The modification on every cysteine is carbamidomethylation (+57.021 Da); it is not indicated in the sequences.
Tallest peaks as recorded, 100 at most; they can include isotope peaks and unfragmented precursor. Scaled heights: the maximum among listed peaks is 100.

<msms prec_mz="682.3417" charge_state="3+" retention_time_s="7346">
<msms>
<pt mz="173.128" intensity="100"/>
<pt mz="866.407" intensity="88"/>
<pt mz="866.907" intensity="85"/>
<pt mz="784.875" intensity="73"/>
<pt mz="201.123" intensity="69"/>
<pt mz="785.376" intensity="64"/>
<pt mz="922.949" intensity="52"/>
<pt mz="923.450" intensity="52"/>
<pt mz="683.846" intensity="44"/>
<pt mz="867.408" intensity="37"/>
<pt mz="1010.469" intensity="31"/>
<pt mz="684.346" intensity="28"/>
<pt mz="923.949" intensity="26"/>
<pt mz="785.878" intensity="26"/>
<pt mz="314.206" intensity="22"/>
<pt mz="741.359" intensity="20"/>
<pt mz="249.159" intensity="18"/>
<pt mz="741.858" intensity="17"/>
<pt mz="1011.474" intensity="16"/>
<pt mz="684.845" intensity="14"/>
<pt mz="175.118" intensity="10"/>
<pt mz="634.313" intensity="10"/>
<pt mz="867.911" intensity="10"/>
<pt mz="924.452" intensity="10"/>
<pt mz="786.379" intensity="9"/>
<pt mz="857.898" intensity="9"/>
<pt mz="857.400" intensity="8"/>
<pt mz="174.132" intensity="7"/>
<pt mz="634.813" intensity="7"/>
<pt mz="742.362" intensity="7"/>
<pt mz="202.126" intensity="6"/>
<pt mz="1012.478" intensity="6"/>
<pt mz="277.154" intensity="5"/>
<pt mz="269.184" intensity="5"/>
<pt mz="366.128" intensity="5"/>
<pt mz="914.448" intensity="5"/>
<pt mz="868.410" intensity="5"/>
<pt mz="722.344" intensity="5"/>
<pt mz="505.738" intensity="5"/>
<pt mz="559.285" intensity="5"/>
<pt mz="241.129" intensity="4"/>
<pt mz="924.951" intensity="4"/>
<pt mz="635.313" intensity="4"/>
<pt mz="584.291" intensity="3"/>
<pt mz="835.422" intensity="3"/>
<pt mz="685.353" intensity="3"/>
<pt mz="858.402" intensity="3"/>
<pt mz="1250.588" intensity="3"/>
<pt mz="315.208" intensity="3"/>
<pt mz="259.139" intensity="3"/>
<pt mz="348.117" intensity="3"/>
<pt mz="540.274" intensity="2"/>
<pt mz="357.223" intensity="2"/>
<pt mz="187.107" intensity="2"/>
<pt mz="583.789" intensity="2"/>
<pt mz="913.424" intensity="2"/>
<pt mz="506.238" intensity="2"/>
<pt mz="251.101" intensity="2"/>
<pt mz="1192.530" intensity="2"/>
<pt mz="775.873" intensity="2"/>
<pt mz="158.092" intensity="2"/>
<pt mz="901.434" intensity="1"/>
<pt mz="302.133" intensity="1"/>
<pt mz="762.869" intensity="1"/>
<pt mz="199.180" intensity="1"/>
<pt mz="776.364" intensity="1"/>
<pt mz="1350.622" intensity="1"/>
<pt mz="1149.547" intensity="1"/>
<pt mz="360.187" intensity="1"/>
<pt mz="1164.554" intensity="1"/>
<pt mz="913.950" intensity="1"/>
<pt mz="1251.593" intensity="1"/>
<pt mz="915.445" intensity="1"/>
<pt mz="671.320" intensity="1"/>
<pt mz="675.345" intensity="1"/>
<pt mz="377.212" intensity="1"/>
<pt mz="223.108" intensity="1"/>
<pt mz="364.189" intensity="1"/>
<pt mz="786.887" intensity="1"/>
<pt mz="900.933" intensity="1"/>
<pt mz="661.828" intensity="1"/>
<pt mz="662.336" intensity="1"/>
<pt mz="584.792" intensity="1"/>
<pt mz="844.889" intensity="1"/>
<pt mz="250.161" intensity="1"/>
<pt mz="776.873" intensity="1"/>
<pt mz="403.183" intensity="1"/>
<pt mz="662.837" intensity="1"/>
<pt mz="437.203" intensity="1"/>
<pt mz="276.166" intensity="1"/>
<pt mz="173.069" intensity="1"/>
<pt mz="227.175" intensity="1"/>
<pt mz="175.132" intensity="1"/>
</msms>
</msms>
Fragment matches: 175.12 y1 | 276.17 y2 | 377.21 y3 | 540.27 y4 | 671.32 y5 | 741.36 y13++ | 784.88 y14++ | 866.41 y15++ | 922.95 y16++ | 201.12 b2 | 314.21 b3 | 158.09 y1-NH3 | 259.14 y2-NH3 | 360.19 y3-NH3 | 775.87 y14-H2O++ | 776.36 y14-NH3++ | 857.40 y15-H2O++ | 913.95 y16-H2O++ | 173.13 a2 | 199.18 internal LL-CO | 223.11 internal YS-CO | 227.18 internal LL | 249.16 internal LY-CO | 251.10 internal YS | 277.15 internal LY | 348.12 internal YSD-H2O | 366.13 internal YSD | 174.13 a2 isotope | 202.13 b2 isotope | 250.16 internal LY-CO isotope | 315.21 b3 isotope | 741.86 y13++ isotope | 742.36 y13++ 2nd isotope | 785.38 y14++ isotope | 785.88 y14++ 2nd isotope | 786.38 y14++ 3rd isotope | 857.90 y15-H2O++ isotope | 858.40 y15-H2O++ 2nd isotope | 866.91 y15++ isotope | 867.41 y15++ 2nd isotope | 867.91 y15++ 3rd isotope | 923.45 y16++ isotope | 923.95 y16++ 2nd isotope | 924.45 y16++ 3rd isotope
Proposed peptides:
#1 SLLYSDITRPGGNMYTTR [strong]
Precursor mass error: -0.7 ppm
Share of listed intensity explained: 78%
Cleavages seen: 9 of 17
Residues the ladder does not order: S1-L2, D6-N13

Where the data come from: Field populations of the nitrogen-fixing cyanobacterium Trichodesmium were sampled over a diel cycle in the subtropical Atlantic to follow day-night oscillations of the proteome. Colonies were collected in biological triplicate at several time points, and the study asks how photosynthesis and nitrogen fixation can occur together during the day. Conditions of this sample: organism: Trichodesmium; material: colonies of mixed morphology; setting: open ocean surface, subtropical Atlantic; extract: SDS protein extract, tryptic digest. Cleaved with trypsin. Spectra were acquired on Q Exactive HF.